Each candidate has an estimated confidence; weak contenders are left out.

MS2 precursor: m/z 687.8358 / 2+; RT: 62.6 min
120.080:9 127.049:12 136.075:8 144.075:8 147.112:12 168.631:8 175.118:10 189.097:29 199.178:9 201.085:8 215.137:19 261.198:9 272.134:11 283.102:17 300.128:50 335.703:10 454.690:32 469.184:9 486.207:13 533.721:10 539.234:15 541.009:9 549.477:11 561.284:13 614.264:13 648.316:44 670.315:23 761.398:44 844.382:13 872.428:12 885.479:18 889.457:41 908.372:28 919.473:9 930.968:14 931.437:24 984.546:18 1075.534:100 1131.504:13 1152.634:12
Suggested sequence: [Carbamidomethyl]-NQWQLSADDLK
Assignment confidence: likely
Measured neutral mass: 1373.657 Da
Explained peaks:
y1	147.112
y5	561.284
y6	648.316
y7	761.398
y8	889.457
y9	1075.534
b2	300.128
b3	486.207
b4	614.264
y8-NH3	872.428
b2-NH3	283.102
b3-NH3	469.184
a1	144.075
a2	272.134

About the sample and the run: Sample species: Homo sapiens. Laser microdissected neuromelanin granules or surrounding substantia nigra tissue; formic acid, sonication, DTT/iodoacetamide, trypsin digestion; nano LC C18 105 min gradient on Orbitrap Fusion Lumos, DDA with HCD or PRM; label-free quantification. Digestion protease: trypsin. Setup: Orbitrap Fusion Lumos, HCD.